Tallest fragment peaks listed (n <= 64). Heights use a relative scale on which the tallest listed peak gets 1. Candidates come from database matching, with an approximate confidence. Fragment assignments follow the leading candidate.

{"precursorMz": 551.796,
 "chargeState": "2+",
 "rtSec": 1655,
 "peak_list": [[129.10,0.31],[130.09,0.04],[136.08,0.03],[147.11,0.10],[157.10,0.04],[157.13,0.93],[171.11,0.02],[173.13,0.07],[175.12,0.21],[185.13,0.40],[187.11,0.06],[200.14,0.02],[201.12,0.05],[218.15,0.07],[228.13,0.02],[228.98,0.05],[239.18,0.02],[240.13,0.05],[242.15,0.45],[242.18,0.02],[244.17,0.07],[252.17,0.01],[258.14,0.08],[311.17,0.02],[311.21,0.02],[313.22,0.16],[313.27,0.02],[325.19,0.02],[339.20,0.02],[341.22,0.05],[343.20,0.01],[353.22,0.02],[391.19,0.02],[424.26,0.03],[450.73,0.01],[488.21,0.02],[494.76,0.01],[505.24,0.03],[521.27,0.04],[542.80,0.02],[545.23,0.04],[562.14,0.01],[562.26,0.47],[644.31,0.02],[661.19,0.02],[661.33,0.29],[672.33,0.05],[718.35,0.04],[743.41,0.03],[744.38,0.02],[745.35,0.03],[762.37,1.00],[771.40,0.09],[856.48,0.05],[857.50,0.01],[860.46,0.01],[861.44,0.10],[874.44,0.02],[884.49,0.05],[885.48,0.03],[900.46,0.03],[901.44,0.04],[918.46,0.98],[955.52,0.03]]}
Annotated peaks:
mz,ion
175.12,y1
391.19,y3
505.24,y4
562.26,y5
661.33,y6
762.37,y7
861.44,y8
918.46,y9
185.13,b2
242.15,b3
341.22,b4
488.21,y4-NH3
545.23,y5-NH3
745.35,y7-NH3
900.46,y9-H2O
901.44,y9-NH3
450.73,y9-H2O++
424.26,b5-H2O
157.13,a2
313.22,a4
171.11,int IG
173.13,int VT-CO
201.12,int VT
240.13,int GVT-H2O
258.14,int GVT
ID: AIGVTVGNTDR [0.99]
Modified residues: none | Molecular formula: C45H79N15O17 | Precursor neutral mass: 1101.577 Da

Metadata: Recorded for this sample: organism: Metallosphaera javensis and Candidatus Micrarchaeota ARM-1; material: whole cells; treatment: co-culture with symbiont ARM-1. Digestion enzyme: trypsin. The fragmentation method was HCD, and the measurements were made on Orbitrap Exploris 480.